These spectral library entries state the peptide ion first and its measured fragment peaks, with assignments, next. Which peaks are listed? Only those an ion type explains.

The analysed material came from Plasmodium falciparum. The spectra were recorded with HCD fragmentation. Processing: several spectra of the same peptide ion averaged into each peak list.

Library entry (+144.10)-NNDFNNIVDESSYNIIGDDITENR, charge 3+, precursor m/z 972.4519
<136.076, 78> [imm. Y]
<145.109, 14> [tag ion]
<175.120, 25> [y1]
<200.140, 20> [internal NI-CO]
<216.098, 13> [internal EN-CO]
<217.083, 14> [internal ES]
<226.083, 10> [internal EN-H2O]
<228.135, 19> [internal NI]
<229.094, 16> [internal NN]
<230.078, 15> [internal ND]
<244.094, 18> [internal EN]
<245.078, 28> [internal DE]
<272.137, 15> [y2-NH3]
<278.115, 21> [internal YN]
<289.163, 33> [y2]
<519.255, 21> [y4]
<632.339, 39> [y5]
<747.367, 33> [y6]
<749.336, 31> [b5]
<846.354, 14> [b6-NH3]
<862.392, 16> [y7]
<863.381, 100> [b6]
<919.416, 74> [y8]
<976.465, 56> [b7]
<1032.501, 64> [y9]
<1075.533, 24> [b8]
<1145.585, 12> [y10]
<1190.562, 14> [b9]
<1259.629, 14> [y11]
How sure: 99%

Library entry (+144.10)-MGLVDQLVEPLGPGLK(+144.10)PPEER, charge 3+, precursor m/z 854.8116
<145.108, 16> [tag ion]
<175.119, 23> [y1]
<304.161, 21> [y2]
<418.260, 45> [a3]
<446.254, 33> [b3]
<540.364, 15> [internal PGLK(+144.10)]
<545.324, 35> [b4]
<583.835, 42> [y9^2]
<612.347, 41> [y10^2]
<627.309, 100> [y5]
<660.350, 59> [b5]
<717.415, 22> [y12^2]
<788.407, 62> [b6]
<901.493, 29> [b7]
How sure: 99%

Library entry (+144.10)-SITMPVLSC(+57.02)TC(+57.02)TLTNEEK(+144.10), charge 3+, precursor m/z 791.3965
<133.043, 20> [imm. C(cam)]
<145.109, 23> [tag ion]
<169.134, 11> [internal PV-CO]
<197.129, 11> [internal PV]
<201.124, 8> [internal LS]
<232.142, 9> [b1]
<248.071, 9> [internal SC(+57.02)]
<262.087, 10> [internal C(+57.02)T]
<291.216, 70> [y1]
<345.227, 16> [b2]
<402.249, 24> [y2-H2O]
<420.259, 35> [y2]
<428.264, 40> [b3-H2O]
<446.275, 43> [b3]
<531.290, 12> [y3-H2O]
<559.306, 44> [b4-H2O]
<577.316, 100> [b4]
<663.346, 33> [y4]
<674.368, 10> [b5]
<764.394, 59> [y5]
<773.438, 74> [b6]
<877.480, 21> [y6]
<886.524, 15> [b7]
<978.527, 19> [y7]
<1138.557, 11> [y8]
<1239.607, 8> [y9]
How sure: 99%

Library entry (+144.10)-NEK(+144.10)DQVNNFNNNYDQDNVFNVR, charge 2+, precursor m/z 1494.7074
<136.077, 20> [imm. Y]
<145.109, 38> [tag ion]
<158.093, 12> [y1-NH3]
<175.120, 56> [y1]
<186.125, 10> [internal VN-CO]
<214.120, 11> [internal VN]
<216.099, 10> [internal DQ-CO]
<228.135, 11> [internal QV]
<229.094, 26> [internal NN]
<230.078, 14> [internal DN]
<244.094, 17> [internal DQ]
<259.153, 17> [b1]
<262.121, 12> [internal NF]
<274.189, 12> [y2]
<371.206, 20> [y3-NH3]
<388.233, 21> [y3]
<535.302, 19> [y4]
<632.399, 15> [a3]
<660.400, 32> [b3]
<731.387, 13> [y6-NH3]
<748.414, 81> [y6]
<775.424, 100> [b4]
<875.486, 12> [a5]
<903.484, 38> [b5]
<974.556, 12> [a6]
<991.502, 43> [y8]
<1002.553, 15> [b6]
How sure: 99%

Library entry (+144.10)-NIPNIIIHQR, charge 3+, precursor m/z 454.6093
<110.072, 26> [imm. H]
<145.108, 25> [tag ion]
<158.092, 10> [y1-NH3]
<175.119, 61> [y1]
<212.103, 15> [internal PN]
<220.622, 15> [y3^2]
<251.150, 11> [internal IH]
<259.153, 32> [b1]
<266.125, 11> [internal HQ]
<277.164, 8> [y4^2]
<303.178, 23> [y2]
<344.242, 14> [a2]
<372.238, 93> [b2]
<423.211, 14> [y3-NH3]
<440.237, 57> [y3]
<536.297, 10> [y4-NH3]
<553.322, 90> [y4]
<583.333, 100> [b4]
<666.406, 44> [y5]
<696.419, 26> [b5]
How sure: 99%